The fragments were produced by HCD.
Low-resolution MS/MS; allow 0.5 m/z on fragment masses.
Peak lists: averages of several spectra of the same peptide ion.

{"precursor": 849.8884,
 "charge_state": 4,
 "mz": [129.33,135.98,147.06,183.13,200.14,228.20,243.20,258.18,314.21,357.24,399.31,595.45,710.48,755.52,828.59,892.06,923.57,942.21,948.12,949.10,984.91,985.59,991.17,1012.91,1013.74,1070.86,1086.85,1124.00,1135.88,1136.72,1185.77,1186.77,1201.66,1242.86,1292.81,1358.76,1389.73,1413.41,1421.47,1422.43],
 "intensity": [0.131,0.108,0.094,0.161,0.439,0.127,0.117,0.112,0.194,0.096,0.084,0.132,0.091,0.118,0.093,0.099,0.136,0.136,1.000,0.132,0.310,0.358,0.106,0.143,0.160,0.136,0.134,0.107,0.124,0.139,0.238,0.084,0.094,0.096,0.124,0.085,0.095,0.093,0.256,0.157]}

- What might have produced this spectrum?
  * AQNIEPC[+57.0215]TLVMDLEGTDGRERGEDDTAFEK (0.99)

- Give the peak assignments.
  948.12	y25+++
200.14	b2
984.91	y26-H2O+++
1421.47	y25++
1185.77	y21++
314.21	b3
183.13	b2-NH3
1012.91	y18++
1070.86	y19++
595.45	y5
1292.81	y23++
1135.88	y20++
755.52	y13++
258.18	y2-H2O
991.17	y26+++
892.06	y16++
147.06	y1
828.59	y22+++
710.48	y6
399.31	a4

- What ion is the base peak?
  m/z 948.12 = y25+++; the last 25 residues (PCTLVMDLEGTDGRERGEDDTAFEK), charge 3+.

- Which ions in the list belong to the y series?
  y1, y5, y6, y13, y16, y18, y19, y20, y21, y22, y23, y25 and y26.